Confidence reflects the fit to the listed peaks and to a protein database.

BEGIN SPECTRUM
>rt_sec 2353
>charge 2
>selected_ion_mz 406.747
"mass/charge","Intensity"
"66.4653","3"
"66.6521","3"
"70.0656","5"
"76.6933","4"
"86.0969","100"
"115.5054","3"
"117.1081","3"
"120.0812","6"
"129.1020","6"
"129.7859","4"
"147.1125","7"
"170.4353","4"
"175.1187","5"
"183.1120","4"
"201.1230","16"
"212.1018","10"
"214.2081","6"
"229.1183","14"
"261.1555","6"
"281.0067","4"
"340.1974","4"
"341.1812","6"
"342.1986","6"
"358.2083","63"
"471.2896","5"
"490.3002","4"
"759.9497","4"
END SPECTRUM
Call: IDLIPNK
Confidence: confident
Competing matches: none
PTMs: none
Molecular formula: C37H65N9O11
Intensity explained: 81%
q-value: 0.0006
Measured neutral mass: 811.479 Da
Fragment assignments: 147.11 -> y1 | 261.16 -> y2 | 358.21 -> y3 | 471.29 -> y4 | 229.12 -> b2 | 342.20 -> b3 | 129.10 -> y1-H2O | 340.20 -> y3-H2O | 341.18 -> y3-NH3 | 201.12 -> a2 | 212.10 -> int PN | 70.07 -> P immonium | 86.10 -> L/I immonium

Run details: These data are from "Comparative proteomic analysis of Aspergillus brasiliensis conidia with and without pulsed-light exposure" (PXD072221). Organism(s): Aspergillus brasiliensis CBS 101740. Proteins briefly migrated in SDS-PAGE, excised as a single band, cysteines alkylated, trypsin digested; label-free LC-MS/MS on a Q Exactive HF. For digestion, trypsin was used. Mass spectrometer used: Q Exactive HF.